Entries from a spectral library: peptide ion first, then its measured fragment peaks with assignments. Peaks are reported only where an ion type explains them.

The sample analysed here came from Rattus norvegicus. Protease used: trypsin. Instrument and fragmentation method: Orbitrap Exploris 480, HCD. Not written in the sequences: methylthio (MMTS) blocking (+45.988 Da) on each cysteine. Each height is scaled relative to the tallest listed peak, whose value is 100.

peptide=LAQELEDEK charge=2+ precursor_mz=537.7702
MZ 129.102 INT 22.1 <y1-H2O>
MZ 130.088 INT 7.0 <y1-NH3>
MZ 147.113 INT 23.6 <y1>
MZ 157.133 INT 100.0 <a2>
MZ 185.128 INT 63.8 <b2>
MZ 200.104 INT 10.6 <internal AQ>
MZ 215.139 INT 36.5 <internal EL-CO>
MZ 230.114 INT 7.4 <internal QE-CO>
MZ 243.134 INT 8.3 <internal EL>
MZ 258.109 INT 18.2 <internal QE>
MZ 258.146 INT 32.9 <y2-H2O>
MZ 276.155 INT 43.1 <y2>
MZ 313.187 INT 15.1 <b3>
MZ 317.158 INT 7.3 <y5(2+)>
MZ 329.147 INT 6.4 <internal AQE>
MZ 358.158 INT 6.1 <internal LED>
MZ 391.183 INT 29.2 <y3>
MZ 436.704 INT 54.5 <y7-H2O(2+)>
MZ 442.232 INT 10.2 <b4>
MZ 445.707 INT 14.8 <y7(2+)>
MZ 502.217 INT 12.4 <y4-H2O>
MZ 520.226 INT 43.5 <y4>
MZ 633.309 INT 57.4 <y5>
MZ 744.335 INT 20.6 <y6-H2O>
MZ 762.352 INT 77.0 <y6>
MZ 872.400 INT 15.4 <y7-H2O>
MZ 873.386 INT 68.2 <y7-NH3>
MZ 890.409 INT 66.9 <y7>
MZ 961.447 INT 82.8 <y8>
Probability correct: 99%

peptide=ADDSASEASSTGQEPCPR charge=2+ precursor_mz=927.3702
MZ 159.076 INT 4.1 <a2>
MZ 187.071 INT 6.0 <b2>
MZ 203.066 INT 4.9 <internal DS>
MZ 272.172 INT 13.2 <y2>
MZ 274.103 INT 4.2 <a3>
MZ 288.118 INT 8.4 <internal ASE>
MZ 300.082 INT 7.2 <internal DDS-H2O>
MZ 302.100 INT 11.0 <b3>
MZ 318.092 INT 4.5 <internal DDS>
MZ 371.118 INT 20.1 <b4-H2O>
MZ 389.131 INT 16.0 <b4>
MZ 421.172 INT 4.5 <y3>
MZ 432.172 INT 6.1 <a5>
MZ 442.158 INT 14.0 <b5-H2O>
MZ 460.164 INT 18.3 <b5>
MZ 518.221 INT 63.3 <y4>
MZ 547.202 INT 5.3 <b6>
MZ 647.261 INT 22.7 <y5>
MZ 658.232 INT 15.2 <b7-H2O>
MZ 676.241 INT 7.8 <b7>
MZ 729.272 INT 13.8 <b8-H2O>
MZ 747.277 INT 7.5 <b8>
MZ 775.322 INT 8.6 <y6>
MZ 816.305 INT 7.2 <b9-H2O>
MZ 832.343 INT 48.9 <y7>
MZ 903.334 INT 4.9 <b10-H2O>
MZ 933.385 INT 32.3 <y8>
MZ 1020.426 INT 49.0 <y9>
MZ 1089.444 INT 5.9 <y10-H2O>
MZ 1107.457 INT 100.0 <y10>
MZ 1160.477 INT 5.7 <y11-H2O>
MZ 1178.490 INT 81.7 <y11>
MZ 1307.535 INT 43.8 <y12>
MZ 1376.551 INT 4.7 <y13-H2O>
MZ 1394.569 INT 62.7 <y13>
MZ 1465.620 INT 11.4 <y14>
Probability correct: 99%